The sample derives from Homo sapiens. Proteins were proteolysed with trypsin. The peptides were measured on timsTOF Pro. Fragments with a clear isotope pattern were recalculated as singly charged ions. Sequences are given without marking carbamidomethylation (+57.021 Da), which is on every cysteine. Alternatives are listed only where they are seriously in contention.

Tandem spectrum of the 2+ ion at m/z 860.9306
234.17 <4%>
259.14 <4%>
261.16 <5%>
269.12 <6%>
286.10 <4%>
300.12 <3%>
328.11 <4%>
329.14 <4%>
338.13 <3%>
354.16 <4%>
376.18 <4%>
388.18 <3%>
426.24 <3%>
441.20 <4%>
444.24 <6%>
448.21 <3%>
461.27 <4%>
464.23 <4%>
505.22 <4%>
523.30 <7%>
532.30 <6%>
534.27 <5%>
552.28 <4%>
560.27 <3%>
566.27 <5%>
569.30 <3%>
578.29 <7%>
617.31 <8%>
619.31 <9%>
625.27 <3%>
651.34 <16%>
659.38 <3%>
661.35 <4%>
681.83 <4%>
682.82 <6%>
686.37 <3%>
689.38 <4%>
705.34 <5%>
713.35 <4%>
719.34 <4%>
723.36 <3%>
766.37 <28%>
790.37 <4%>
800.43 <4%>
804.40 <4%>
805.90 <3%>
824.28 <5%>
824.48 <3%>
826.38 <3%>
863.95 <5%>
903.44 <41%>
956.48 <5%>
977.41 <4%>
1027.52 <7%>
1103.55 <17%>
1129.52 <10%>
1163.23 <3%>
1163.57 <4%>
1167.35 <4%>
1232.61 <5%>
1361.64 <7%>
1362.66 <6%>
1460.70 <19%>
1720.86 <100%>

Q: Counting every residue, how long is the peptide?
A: Peptide length = 14 residues.

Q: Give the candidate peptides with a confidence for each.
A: LFVEESIHDEFVTR (secure)

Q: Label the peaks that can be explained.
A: y2-NH3+ (259.14), b2+ (261.16), y9++ (552.28), y5+ (651.34), b6+ (705.34), b12++ (723.36), y6+ (766.37), b7-H2O+ (800.43), y13++ (804.40), y7+ (903.44), y9+ (1103.55), y10+ (1232.61), y11+ (1361.64), y12+ (1460.70), p+ (1720.86)

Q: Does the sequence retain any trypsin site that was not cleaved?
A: Count: 0.

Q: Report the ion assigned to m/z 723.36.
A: Ion b12++ is the peak at m/z 723.36: the first 12 residues (LFVEESIHDEFV), charge 2+.